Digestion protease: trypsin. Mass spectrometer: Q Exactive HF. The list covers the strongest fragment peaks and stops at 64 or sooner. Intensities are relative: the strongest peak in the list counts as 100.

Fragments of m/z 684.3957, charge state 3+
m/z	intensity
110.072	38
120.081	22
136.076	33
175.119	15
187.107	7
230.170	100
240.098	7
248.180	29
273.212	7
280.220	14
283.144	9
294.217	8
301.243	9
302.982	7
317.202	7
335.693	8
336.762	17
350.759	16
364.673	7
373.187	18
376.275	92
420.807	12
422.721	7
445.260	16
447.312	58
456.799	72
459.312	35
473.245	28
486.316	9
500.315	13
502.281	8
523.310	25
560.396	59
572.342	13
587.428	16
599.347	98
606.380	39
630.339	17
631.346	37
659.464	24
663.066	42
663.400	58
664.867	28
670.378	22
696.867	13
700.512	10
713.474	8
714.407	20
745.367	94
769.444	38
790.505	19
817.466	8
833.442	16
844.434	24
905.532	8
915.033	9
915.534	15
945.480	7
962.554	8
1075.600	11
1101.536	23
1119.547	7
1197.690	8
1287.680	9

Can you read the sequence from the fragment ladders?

The precursor m/z of 684.3957 at charge 3+ translates to a neutral mass of 2050.165 Da.

y series, reading in from the C-terminus, initial value water plus a proton (19.018):
y1 376.275: +357.257 = K(+229.16)
y2 447.312: +71.037 = A
y3 560.396: +113.084 = L/I
y4 659.464: +99.068 = V
y5 790.505: +131.041 = M
y6 905.532: +115.027 = D
Delta mass, final y ion to intact peptide (MH+): 1145.64 = a gap that this step does not resolve

b ions, from the N-terminus, starting at a proton (1.007):
b1 587.428: +586.421 = K(+229.16) with the terminal +229.16
b2 700.512: +113.084 = L/I

Joining the ladders at b 700.512 and y 905.532: 446.14 = a gap that this step does not resolve

What the steps support is [TMT6plex]-K[TMT6plex]L[446.14]DMVLAK[TMT6plex]; they leave the rest open. Mass does not tell L from I, so L stands for either.

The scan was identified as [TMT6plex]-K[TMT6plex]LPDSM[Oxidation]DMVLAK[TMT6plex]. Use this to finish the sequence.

446.14: PDSM[Oxidation], 446.147 by calculation
The whole peptide comes to 2050.178 Da, against 2050.165 measured.

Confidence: 99%
Fragment matches: 230.17: whole tag; 294.22: b(1)²⁺; 350.76: b(2)²⁺; 376.28: y(1); 447.31: y(2); 456.80: b(4)²⁺; 500.32: b(5)²⁺; 560.40: y(3); 587.43: b(1); 631.35: b(7)²⁺; 659.46: y(4); 663.07: parent-CH4SO³⁺; 663.40: parent-CH4SO³⁺ M+1; 696.87: b(8)²⁺; 700.51: b(2); 790.51: y(5); 905.53: y(6); 1075.60: y(8)-CH4SO; 1197.69: b(7)-CH4SO; 1287.68: y(10)-CH4SO